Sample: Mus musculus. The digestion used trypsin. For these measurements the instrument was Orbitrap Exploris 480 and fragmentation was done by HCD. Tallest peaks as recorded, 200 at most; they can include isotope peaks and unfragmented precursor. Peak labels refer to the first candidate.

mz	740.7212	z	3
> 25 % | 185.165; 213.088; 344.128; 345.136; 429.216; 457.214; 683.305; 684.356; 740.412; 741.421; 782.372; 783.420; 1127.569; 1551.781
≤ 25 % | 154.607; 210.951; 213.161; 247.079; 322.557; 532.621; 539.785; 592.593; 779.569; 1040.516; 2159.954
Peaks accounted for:
y6: 684.356
internal-PDM: 344.128
y10: 1127.569
a2: 185.165
internal-PDMIPE: 683.305
y7: 783.420
y14: 1551.781
internal-PDMI: 457.214
internal-PD: 213.088
y9: 1040.516
b2: 213.161
Call: LVPDMIPEVVSEQVSSYLSK (probable)
Formula: C99H162N22O33S; Share of listed intensity explained: 53%; From protein: Cytosolic non-specific dipeptidase (Cndp2, Q9D1A2); Precursor neutral mass: 2219.142 Da; Order not shown by the fragments: L1-V2, P3-I6, P7-V10, E12-Q13, S15-K20